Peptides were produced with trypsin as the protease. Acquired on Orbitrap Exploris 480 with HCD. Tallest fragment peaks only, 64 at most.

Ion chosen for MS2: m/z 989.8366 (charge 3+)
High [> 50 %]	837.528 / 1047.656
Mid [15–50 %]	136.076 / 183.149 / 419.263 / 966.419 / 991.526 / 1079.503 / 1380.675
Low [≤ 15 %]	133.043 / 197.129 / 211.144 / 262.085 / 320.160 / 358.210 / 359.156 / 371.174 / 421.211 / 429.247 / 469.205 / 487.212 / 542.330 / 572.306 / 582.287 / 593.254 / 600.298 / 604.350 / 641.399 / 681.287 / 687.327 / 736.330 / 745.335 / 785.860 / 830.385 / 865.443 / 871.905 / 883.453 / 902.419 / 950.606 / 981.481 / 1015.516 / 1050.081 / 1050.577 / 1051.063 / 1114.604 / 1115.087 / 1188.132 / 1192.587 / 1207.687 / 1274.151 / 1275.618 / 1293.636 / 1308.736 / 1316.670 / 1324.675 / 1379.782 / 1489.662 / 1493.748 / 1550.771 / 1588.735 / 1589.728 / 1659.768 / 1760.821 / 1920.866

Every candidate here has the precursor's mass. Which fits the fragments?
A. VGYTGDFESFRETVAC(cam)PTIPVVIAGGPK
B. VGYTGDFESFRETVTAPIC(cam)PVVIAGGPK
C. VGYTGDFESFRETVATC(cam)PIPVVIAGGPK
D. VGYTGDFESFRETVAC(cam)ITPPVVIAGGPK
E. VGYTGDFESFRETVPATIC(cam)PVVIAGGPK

Choice C, VGYTGDFESFRETVATC(cam)PIPVVIAGGPK. Matching the b and y ions to the spectrum gives 22 for A, 21 for B, 27 for C, 21 for D and 18 for E.

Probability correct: 0.99
Identified fragments: y4 358.210; y5 429.247; y6 542.330; y7 641.399; y9 837.528; y9(2+) 419.263; y10 950.606; y11 1047.656; y12 1207.687; y12(2+) 604.350; y13 1308.736; y14 1379.782; y20(2+) 1050.081; y21(2+) 1114.604; y22(2+) 1188.132; y24(2+) 1274.151; y25(2+) 1324.675; y25(3+) 883.453; b3 320.160; b4 421.211; b6 593.254; b13 1489.662; b13(2+) 745.335; b14 1588.735; b15 1659.768; b15(2+) 830.385; b16 1760.821; b17 1920.866; b13-H2O(2+) 736.330; b14-H2O(2+) 785.860; b16-H2O(2+) 871.905; internal PI-CO 183.149; internal PV 197.129; internal PI 211.144; internal TC(cam) 262.085; internal C(cam)PI 371.174; imm. C(cam) 133.043; imm. Y 136.076; y20(2+) isotope 1050.577; b14 isotope 1589.728
Another precursor seems to contribute: ATADAGLSTLIEGVEM(ox)TER (2+, m/z 990.48): b4 359.156; b6 487.212; b7 600.298; y5 681.287; b8 687.327; y8 966.419; y9 1079.503; y10 1192.587; y11 1293.636; y12 1380.675; y13 1493.748; y14 1550.771